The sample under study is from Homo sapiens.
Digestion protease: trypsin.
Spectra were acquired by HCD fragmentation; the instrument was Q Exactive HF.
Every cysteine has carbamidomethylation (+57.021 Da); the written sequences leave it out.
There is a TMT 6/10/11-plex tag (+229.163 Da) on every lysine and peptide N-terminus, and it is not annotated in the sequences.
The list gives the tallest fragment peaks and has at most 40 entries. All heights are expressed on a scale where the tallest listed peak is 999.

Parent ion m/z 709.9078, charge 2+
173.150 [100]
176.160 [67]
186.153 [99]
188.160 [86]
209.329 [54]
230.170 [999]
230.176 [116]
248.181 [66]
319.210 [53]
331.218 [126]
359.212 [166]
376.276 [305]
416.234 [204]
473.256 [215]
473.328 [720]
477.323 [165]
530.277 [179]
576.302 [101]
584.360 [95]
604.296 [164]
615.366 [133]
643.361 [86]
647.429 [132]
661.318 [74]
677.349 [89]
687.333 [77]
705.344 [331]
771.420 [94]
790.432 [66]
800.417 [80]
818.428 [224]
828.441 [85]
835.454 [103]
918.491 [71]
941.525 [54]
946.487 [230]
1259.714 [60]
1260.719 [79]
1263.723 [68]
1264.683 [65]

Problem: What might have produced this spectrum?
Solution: {"ENMTLQPK": "99%"}

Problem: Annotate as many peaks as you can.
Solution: y1 (376.28), y2 (473.33), b1 (359.21), b2 (473.26), b3 (604.30), b4 (705.34), b5 (818.43), b6 (946.49), y3-NH3 (584.36), b4-H2O (687.33), b5-H2O (800.42), a1 (331.22), a3 (576.30), a4 (677.35), a5 (790.43), a6 (918.49), tag ion (230.17)